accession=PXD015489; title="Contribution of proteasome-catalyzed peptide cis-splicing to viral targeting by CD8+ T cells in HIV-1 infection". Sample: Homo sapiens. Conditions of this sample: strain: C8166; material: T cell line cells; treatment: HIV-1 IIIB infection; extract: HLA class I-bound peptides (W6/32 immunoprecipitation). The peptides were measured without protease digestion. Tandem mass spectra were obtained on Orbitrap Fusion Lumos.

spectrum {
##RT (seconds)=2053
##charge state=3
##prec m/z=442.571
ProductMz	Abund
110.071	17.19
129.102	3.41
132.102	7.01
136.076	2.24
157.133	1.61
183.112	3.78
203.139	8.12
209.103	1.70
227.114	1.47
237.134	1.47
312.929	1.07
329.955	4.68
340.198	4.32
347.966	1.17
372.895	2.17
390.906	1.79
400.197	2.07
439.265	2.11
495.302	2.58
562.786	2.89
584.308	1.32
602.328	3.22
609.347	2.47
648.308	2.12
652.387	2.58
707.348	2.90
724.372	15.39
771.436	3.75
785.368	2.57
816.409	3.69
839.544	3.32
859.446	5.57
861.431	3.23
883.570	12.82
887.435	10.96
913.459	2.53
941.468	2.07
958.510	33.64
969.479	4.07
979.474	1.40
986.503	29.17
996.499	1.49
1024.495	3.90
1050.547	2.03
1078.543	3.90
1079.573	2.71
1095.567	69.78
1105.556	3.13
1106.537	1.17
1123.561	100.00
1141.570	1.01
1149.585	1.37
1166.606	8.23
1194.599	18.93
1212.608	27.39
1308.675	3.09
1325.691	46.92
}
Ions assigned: 132.102 (y1), 203.139 (y2), 340.198 (y3), 439.265 (y4), 602.328 (y5), 495.302 (b4), 609.347 (b5), 724.372 (b6), 887.435 (b7), 986.503 (b8), 1123.561 (b9), 1194.599 (b10), 707.348 (b6-NH3), 969.479 (b8-NH3), 1105.556 (b9-H2O), 1106.537 (b9-NH3), 183.112 (a2), 859.446 (a7), 958.510 (a8), 1095.567 (a9), 1166.606 (a10), 1325.691 (precursor), 209.103 (int(HA)), 237.134 (int(VH)), 400.197 (int(YVH)), 110.071 (imm(H)), 136.076 (imm(Y))
Best candidate: (-17.03)-QVKRNDYVHAL
Probability correct: 0.99
Mods: cyclisation to pyroglutamate on the N-terminus | Chemical formula: C59H92N18O17 | Bonds covered: 7 of 10 | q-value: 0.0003 | From protein: Protein arginine N-methyltransferase 1 (PRMT1, Q99873) | Neutral mass: 1324.691 Da | Order not fixed by the main ion series: Q1-R4